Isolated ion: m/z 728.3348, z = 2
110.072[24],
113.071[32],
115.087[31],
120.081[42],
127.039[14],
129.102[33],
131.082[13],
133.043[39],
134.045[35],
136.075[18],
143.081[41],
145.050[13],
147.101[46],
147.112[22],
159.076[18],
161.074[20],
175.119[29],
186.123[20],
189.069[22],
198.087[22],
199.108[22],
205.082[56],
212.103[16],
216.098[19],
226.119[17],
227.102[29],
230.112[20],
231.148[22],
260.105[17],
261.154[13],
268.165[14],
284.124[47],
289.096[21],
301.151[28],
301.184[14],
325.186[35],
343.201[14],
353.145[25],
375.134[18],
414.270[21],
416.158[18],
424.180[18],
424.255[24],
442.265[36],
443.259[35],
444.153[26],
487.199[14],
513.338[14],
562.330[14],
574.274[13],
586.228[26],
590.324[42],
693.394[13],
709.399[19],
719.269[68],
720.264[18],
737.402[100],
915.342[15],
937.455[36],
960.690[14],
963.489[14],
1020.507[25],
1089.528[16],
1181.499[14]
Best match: KTNVFFPEGC[Carbamidomethyl]AAD, 99%
Modifications: carbamidomethylation on C10
Calculated monoisotopic mass: 1454.6500 Da
Precursor mass error: +3.5 ppm
Cleavages seen: 7 of 12
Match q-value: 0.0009
Species: Chlamydomonas reinhardtii
Observed mass: 1454.655 Da
Cleavage: one end was not made by the enzyme
Order not fixed by the main ion series: K1-V4, P7-E8, C10-A11
Labelled peaks:
ion	m/z
y1	134.045
y2	205.082
y7	719.269
b4	443.259
b5	590.324
b6	737.402
b8	963.489
b9	1020.507
a5	562.330
a6	709.399
PEG internal	284.124
GC[Carbamidomethyl]A internal	289.096
PEGC[Carbamidomethyl] internal	444.153
PEGC[Carbamidomethyl]AA internal	586.228
Imm-F	120.081
Imm-C(cam)	133.043

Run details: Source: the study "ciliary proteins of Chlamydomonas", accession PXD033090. The analysed material came from Chlamydomonas reinhardtii. The sample: strain: 21gr (CC-1690, mt+); genotype: wild type; material: cilia. Proteolysis: trypsin. Instrument: Q Exactive HF; fragmentation: HCD.